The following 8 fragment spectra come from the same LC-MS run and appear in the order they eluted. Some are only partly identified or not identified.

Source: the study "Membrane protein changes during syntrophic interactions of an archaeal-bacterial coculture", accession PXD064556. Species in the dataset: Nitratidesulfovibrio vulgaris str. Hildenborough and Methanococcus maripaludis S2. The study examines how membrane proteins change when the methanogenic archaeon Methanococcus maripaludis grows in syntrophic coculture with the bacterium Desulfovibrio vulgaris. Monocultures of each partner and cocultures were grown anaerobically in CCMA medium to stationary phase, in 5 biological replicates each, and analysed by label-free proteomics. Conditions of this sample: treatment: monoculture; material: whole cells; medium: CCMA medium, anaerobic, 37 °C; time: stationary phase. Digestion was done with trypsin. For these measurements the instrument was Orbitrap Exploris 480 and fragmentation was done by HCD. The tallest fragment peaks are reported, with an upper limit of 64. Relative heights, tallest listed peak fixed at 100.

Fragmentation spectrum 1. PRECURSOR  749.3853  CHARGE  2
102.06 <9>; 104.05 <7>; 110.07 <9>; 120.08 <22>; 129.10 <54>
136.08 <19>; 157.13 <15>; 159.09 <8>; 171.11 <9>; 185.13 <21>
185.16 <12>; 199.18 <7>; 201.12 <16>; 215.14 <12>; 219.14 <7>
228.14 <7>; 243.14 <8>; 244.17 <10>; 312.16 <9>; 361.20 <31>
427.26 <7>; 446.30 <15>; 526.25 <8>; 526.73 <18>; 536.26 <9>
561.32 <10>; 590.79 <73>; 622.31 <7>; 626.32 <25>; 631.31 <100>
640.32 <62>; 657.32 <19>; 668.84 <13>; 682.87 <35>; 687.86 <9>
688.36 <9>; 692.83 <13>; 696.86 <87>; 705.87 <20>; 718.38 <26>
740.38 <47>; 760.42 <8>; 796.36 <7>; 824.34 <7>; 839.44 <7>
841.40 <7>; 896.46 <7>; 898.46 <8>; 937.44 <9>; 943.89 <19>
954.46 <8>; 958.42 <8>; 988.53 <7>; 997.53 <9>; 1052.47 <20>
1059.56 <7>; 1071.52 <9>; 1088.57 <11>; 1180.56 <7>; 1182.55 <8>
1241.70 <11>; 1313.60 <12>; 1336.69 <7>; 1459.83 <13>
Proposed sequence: LALELDMIDKVIS with a calcium ion in place of two protons (+37.947 Da); the site is not settled (0.90)
Organism: Methanococcus maripaludis
Matched peaks: {"y2": 219.14, "y4": 446.30, "y5": 561.32, "y8": 958.42, "y9": 1071.52, "y9²⁺": 536.26, "y11²⁺": 657.32, "y12²⁺": 692.83, "b2": 185.13, "b4": 427.26, "b7": 824.34, "b8": 937.44, "b9": 1052.47, "b10": 1180.56, "b10²⁺": 590.79, "b11²⁺": 640.32, "b12²⁺": 696.86, "y2-H2O": 201.12, "y10-H2O": 1182.55, "b11-H2O²⁺": 631.31, "b12-H2O²⁺": 687.86, "a2": 157.13, "a7": 796.36, "parent-H2O²⁺": 740.38, "int LE-CO": 215.14, "int LE": 243.14, "imm(E)": 102.06, "imm(M)": 104.05, "b12-H2O²⁺ iso1": 688.36}

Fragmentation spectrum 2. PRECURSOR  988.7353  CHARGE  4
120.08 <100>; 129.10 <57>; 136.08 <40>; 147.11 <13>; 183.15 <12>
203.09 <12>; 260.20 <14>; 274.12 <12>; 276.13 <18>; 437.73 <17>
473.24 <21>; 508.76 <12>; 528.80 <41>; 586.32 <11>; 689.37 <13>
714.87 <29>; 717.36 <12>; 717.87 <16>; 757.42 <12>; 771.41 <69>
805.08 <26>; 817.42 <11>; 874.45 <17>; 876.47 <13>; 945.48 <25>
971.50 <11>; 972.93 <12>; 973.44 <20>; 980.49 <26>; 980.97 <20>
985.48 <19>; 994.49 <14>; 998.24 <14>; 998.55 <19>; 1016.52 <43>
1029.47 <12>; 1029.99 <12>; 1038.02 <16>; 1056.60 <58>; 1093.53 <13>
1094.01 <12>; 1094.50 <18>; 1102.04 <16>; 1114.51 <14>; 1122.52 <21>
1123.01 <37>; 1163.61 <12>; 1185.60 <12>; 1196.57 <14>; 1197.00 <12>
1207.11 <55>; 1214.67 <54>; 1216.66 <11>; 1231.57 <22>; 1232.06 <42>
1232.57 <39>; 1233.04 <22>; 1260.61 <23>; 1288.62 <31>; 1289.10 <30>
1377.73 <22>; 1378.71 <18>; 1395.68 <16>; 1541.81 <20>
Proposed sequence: AGLKEGNFGAAFGNVDENMLEGFALYGTPEEVVEKVK and a sodium ion in place of a proton (+21.982 Da), position not fixed by the fragments (0.40)
Matched peaks: {"y1": 147.11, "y9": 1056.60, "y9²⁺": 528.80, "y11": 1214.67, "y12": 1377.73, "y12²⁺": 689.37, "b8": 817.42, "b9": 874.45, "b9²⁺": 437.73, "b10": 945.48, "b10²⁺": 473.24, "b11": 1016.52, "b11²⁺": 508.76, "b15²⁺": 717.36, "b19²⁺": 972.93, "b20²⁺": 1029.47, "b21²⁺": 1094.01, "b22²⁺": 1122.52, "b24²⁺": 1231.57, "y1-H2O": 129.10, "int FGA": 276.13, "imm(F)": 120.08, "imm(Y)": 136.08, "b15²⁺ iso1": 717.87, "b19²⁺ iso1": 973.44}

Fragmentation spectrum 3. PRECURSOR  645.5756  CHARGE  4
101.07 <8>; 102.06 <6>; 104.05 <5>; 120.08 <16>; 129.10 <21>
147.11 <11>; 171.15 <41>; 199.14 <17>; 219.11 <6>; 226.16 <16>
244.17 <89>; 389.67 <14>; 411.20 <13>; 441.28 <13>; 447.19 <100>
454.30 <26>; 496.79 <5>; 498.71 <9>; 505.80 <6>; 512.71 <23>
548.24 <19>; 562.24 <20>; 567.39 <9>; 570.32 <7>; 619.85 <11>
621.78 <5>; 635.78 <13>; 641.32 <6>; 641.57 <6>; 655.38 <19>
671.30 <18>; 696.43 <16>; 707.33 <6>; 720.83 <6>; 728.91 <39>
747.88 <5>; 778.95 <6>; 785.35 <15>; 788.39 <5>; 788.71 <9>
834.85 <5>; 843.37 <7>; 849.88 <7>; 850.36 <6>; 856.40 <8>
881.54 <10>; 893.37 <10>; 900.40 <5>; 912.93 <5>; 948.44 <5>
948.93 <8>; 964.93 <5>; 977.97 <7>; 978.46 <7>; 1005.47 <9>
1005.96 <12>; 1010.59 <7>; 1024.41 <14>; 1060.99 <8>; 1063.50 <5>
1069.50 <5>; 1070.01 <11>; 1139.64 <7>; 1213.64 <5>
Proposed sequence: VVQNAIDDMVFAVEEGKEIPLPK plus a calcium ion in place of two protons (+37.947 Da), site not determined (0.90)
Organism: Methanococcus maripaludis
Matched peaks: {"y1": 147.11, "y2": 244.17, "y4": 454.30, "y5": 567.39, "y6": 696.43, "y8": 881.54, "y8²⁺": 441.28, "y9": 1010.59, "y9²⁺": 505.80, "y10": 1139.64, "y10²⁺": 570.32, "y11²⁺": 619.85, "y12²⁺": 655.38, "y13²⁺": 728.91, "y17²⁺": 977.97, "y19²⁺": 1070.01, "b2": 199.14, "b8": 893.37, "b9": 1024.41, "b19²⁺": 1063.50, "y1-H2O": 129.10, "y2-H2O": 226.16, "y9-H2O²⁺": 496.79, "a2": 171.15, "parent-NH3⁴⁺": 641.32, "int FA": 219.11, "imm(Q)": 101.07, "imm(E)": 102.06, "imm(M)": 104.05, "imm(F)": 120.08, "parent-NH3⁴⁺ iso1": 641.57}

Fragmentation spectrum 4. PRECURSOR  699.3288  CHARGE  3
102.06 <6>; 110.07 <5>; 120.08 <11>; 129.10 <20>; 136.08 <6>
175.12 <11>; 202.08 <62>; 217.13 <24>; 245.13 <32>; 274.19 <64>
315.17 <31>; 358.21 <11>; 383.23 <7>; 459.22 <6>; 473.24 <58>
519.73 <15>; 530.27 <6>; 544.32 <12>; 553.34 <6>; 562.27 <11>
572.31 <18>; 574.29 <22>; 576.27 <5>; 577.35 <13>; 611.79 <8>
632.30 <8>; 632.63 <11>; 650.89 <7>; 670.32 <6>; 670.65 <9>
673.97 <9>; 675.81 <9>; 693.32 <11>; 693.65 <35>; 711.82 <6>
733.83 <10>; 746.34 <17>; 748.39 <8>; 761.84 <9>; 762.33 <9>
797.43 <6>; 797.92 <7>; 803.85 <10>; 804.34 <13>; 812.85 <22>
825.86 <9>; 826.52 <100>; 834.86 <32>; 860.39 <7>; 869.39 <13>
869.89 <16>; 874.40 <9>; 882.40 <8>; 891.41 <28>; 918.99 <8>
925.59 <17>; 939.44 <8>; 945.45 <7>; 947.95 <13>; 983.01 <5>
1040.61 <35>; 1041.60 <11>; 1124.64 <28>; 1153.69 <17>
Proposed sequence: SNLISDIEQLAQGDTPSNR plus a potassium ion in place of a proton (+37.956 Da), site not determined (0.90)
Organism: Methanococcus maripaludis
Matched peaks: {"y1": 175.12, "y4": 473.24, "y5": 574.29, "y7": 746.34, "y8": 874.40, "y9": 945.45, "y13²⁺": 733.83, "y15²⁺": 834.86, "y16²⁺": 891.41, "y17²⁺": 947.95, "y17³⁺": 632.30, "y18³⁺": 670.32, "b2": 202.08, "b3": 315.17, "y15-H2O²⁺": 825.86, "y16-H2O²⁺": 882.40, "y17-NH3²⁺": 939.44, "parent-H2O³⁺": 693.32, "parent-NH3³⁺": 693.65, "y17³⁺ iso1": 632.63, "y18³⁺ iso1": 670.65}

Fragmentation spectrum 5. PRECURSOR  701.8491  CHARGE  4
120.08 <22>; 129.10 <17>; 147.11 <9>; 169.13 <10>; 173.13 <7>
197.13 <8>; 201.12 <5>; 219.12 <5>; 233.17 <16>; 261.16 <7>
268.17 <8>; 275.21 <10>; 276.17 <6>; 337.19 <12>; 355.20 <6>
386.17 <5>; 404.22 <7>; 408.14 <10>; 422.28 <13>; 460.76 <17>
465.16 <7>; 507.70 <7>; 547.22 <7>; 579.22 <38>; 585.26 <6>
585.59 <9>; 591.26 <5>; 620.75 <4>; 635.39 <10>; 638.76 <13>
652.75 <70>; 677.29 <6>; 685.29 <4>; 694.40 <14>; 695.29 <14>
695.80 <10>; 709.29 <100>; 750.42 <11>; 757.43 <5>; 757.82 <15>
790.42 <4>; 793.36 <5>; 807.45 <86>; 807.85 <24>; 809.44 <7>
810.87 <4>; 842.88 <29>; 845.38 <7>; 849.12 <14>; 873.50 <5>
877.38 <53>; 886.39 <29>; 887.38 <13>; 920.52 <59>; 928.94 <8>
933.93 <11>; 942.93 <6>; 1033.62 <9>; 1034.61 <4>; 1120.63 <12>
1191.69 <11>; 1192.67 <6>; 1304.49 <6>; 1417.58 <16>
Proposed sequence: M[+15.9949]VGFNPDNIDFIPVASLLGDNVFKK with a calcium ion in place of two protons (+37.947 Da); the site is not settled (0.85)
Organism: Methanococcus maripaludis
Matched peaks: {"y1": 147.11, "y2": 275.21, "y3": 422.28, "y5": 635.39, "y6": 750.42, "y7²⁺": 404.22, "y8": 920.52, "y8²⁺": 460.76, "y9": 1033.62, "y10": 1120.63, "y11": 1191.69, "y13²⁺": 694.40, "b11": 1304.49, "b12": 1417.58, "y1-H2O": 129.10, "y7-NH3": 790.42, "a2": 219.12, "int PVA": 268.17, "int PVAS": 355.20, "int GDNV": 386.17, "imm(F)": 120.08}

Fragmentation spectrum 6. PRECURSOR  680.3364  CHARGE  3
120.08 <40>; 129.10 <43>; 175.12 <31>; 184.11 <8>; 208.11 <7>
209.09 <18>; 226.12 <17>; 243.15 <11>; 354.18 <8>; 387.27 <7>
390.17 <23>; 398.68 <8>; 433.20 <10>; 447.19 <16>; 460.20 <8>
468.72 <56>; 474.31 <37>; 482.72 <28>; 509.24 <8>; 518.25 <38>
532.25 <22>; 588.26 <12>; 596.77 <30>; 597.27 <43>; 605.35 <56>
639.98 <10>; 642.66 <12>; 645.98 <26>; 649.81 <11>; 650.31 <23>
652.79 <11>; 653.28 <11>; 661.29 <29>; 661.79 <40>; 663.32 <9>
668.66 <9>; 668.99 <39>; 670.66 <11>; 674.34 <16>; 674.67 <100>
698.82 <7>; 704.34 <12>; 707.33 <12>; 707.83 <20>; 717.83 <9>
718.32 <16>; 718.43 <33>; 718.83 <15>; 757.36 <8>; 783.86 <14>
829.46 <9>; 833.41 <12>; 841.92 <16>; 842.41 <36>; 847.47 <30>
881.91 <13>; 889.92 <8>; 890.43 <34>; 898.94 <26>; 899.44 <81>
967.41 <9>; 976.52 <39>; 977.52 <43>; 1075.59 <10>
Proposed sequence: NKNGLVDNAVEELMSVLR + a calcium ion in place of two protons (+37.947 Da) (site open) (0.90)
Organism: Methanococcus maripaludis
Matched peaks: {"y1": 175.12, "y3": 387.27, "y4": 474.31, "y5": 605.35, "y6": 718.43, "y7": 847.47, "y8": 976.52, "y9": 1075.59, "y12²⁺": 707.33, "y15²⁺": 841.92, "y16²⁺": 898.94, "b2": 243.15, "b7²⁺": 390.17, "b8²⁺": 447.19, "b9²⁺": 482.72, "b10²⁺": 532.25, "b11²⁺": 596.77, "b12²⁺": 661.29, "b13²⁺": 717.83, "y7-H2O": 829.46, "y12-NH3²⁺": 698.82, "y15-NH3²⁺": 833.41, "y16-H2O²⁺": 889.92, "y16-NH3²⁺": 890.43, "b2-NH3": 226.12, "b11-NH3²⁺": 588.26, "b12-NH3²⁺": 652.79, "parent-H2O³⁺": 674.34, "parent-NH3³⁺": 674.67, "b11²⁺ iso1": 597.27, "b12²⁺ iso1": 661.79, "y12²⁺ iso1": 707.83, "y8 iso1": 977.52}

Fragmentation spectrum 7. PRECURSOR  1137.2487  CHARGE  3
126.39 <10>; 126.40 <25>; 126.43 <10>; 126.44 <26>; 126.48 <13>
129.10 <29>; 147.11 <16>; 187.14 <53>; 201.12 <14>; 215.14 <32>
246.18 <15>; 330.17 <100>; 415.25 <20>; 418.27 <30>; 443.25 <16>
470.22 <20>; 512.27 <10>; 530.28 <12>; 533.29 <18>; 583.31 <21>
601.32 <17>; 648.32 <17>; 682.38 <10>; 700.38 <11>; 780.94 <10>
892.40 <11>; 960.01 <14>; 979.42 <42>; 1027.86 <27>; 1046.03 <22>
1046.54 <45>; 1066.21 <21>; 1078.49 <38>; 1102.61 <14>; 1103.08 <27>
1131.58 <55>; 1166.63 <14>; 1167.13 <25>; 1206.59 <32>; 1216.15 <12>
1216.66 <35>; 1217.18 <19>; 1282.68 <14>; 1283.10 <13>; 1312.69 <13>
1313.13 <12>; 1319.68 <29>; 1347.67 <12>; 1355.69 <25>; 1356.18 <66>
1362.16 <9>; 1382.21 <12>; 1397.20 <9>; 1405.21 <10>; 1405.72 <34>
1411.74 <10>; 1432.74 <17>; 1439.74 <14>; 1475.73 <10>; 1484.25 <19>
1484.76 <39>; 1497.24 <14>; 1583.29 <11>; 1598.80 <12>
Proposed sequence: TLDISAVSNAQAIADEVEKILKVSEDDDTAVK and a sodium ion in place of a proton (+21.982 Da), position not fixed by the fragments (0.90)
Organism: Methanococcus maripaludis
Matched peaks: {"y1": 147.11, "y2": 246.18, "y4": 418.27, "y5": 533.29, "y6": 648.32, "y8": 892.40, "y9": 979.42, "y10": 1078.49, "y11": 1206.59, "y12": 1319.68, "y13": 1432.74, "y14²⁺": 780.94, "y26²⁺": 1405.21, "y28²⁺": 1484.25, "b2": 215.14, "b3": 330.17, "b4": 443.25, "b5": 530.28, "b6": 601.32, "b7": 700.38, "b14": 1355.69, "b20²⁺": 1046.03, "b22²⁺": 1166.63, "b23²⁺": 1216.15, "y1-H2O": 129.10, "y4-NH3²⁺": 201.12, "y28-NH3²⁺": 1475.73, "b5-H2O": 512.27, "b6-H2O": 583.31, "b7-H2O": 682.38, "a2": 187.14, "a4": 415.25, "parent-NH3³⁺": 1131.58, "b20²⁺ iso1": 1046.54, "b22²⁺ iso1": 1167.13, "y28²⁺ iso1": 1484.76}

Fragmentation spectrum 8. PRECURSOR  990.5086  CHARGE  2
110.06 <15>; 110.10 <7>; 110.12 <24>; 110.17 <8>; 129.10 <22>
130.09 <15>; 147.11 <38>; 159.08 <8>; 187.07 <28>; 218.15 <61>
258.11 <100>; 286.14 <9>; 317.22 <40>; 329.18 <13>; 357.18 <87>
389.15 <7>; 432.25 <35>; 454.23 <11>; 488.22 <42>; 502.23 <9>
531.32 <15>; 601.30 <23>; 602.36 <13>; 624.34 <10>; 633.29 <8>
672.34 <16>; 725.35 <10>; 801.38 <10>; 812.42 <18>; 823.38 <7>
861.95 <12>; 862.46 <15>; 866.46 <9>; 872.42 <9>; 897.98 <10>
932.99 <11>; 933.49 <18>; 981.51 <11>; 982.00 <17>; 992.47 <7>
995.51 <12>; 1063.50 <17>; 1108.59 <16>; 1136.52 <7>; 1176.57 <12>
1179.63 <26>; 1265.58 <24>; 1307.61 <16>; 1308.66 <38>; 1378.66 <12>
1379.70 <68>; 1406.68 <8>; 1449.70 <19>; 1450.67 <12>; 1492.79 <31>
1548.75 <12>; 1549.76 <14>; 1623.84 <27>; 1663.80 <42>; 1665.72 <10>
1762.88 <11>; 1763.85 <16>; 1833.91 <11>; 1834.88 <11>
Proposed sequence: DAAVMLAEALEEIAVDVAK with a sodium ion in place of a proton (+21.982 Da) (unlocalised) (0.90)
Organism: Methanococcus maripaludis
Matched peaks: {"y1": 147.11, "y2": 218.15, "y3": 317.22, "y4": 432.25, "y5": 531.32, "y6": 602.36, "y8": 866.46, "y9": 995.51, "y10": 1108.59, "y11": 1179.63, "y12": 1308.66, "y13": 1379.70, "y14": 1492.79, "y15": 1623.84, "y15²⁺": 812.42, "y16²⁺": 861.95, "y18²⁺": 932.99, "b2": 187.07, "b3": 258.11, "b4": 357.18, "b5": 488.22, "b6": 601.30, "b7": 672.34, "b8": 801.38, "b9": 872.42, "b12": 1265.58, "b13": 1378.66, "b14": 1449.70, "b15": 1548.75, "b16": 1663.80, "b17": 1762.88, "b18": 1833.91, "y1-H2O": 129.10, "y1-NH3": 130.09, "a2": 159.08, "a4": 329.18, "parent-H2O²⁺": 981.51, "parent-NH3²⁺": 982.00, "int AVD": 286.14, "y16²⁺ iso1": 862.46, "y18²⁺ iso1": 933.49, "b15 iso1": 1549.76}